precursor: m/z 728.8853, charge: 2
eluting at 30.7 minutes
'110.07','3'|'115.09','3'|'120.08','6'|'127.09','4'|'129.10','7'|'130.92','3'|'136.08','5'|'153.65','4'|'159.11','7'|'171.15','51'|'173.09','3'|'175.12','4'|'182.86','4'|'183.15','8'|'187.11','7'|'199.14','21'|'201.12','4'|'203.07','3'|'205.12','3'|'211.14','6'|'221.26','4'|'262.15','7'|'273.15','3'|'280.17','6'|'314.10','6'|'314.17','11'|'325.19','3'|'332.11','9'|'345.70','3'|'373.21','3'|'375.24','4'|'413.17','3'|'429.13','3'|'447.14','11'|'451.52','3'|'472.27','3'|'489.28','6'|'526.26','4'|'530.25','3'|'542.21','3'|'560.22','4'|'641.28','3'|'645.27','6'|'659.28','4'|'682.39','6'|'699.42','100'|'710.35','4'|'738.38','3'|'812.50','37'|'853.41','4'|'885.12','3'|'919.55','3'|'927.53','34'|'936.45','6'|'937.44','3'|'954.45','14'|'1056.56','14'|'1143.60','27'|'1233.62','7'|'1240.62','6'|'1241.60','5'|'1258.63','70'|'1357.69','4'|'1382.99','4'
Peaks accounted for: 175.12 (y1+ +R), 262.15 (y2+ +S), 375.24 (y3+ +L), 489.28 (y4+ +N), 699.42 (y6+ +PL), 812.50 (y7+ +L), 927.53 (y8+ +D), 1056.56 (y9+ +E), 1143.60 (y10+ +S), 1258.63 (y11+ +D), 1357.69 (y12+ +V), 199.14 (b2+ +VV), 314.17 (b3+ +D), 530.25 (b5+ +SE), 645.27 (b6+ +D), 682.39 (y6-NH3+), 1240.62 (y11-H2O+), 1241.60 (y11-NH3+), 171.15 (a2+), 183.15 (LP-CO internal), 201.12 (LS internal), 203.07 (DS internal), 211.14 (LP internal), 325.19 (PLN internal), 332.11 (DSE internal), 447.14 (DSED internal)
Proposed peptide: VVDSEDLPLNLSR (almost certain, 99%)
Mods: none; Elemental formula: C62H105N17O23; Monoisotopic mass: 1455.7569 Da; Intensity explained: 74%; Bond coverage: 11 of 12; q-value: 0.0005; Peptide ends: one end was not made by the enzyme; Order not shown by the fragments: P8-L9

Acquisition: Species: Saccharomyces cerevisiae. Conditions of this sample: material: affinity-purified protein complexes from cell lysate; medium: YPD rich medium; time: grown to OD600 1.0; extract: anti-FLAG or IgG bead affinity purification, on-bead trypsin digest. Enzymatic digestion was performed using trypsin. Tandem mass spectra were obtained on Q Exactive HF by means of HCD fragmentation.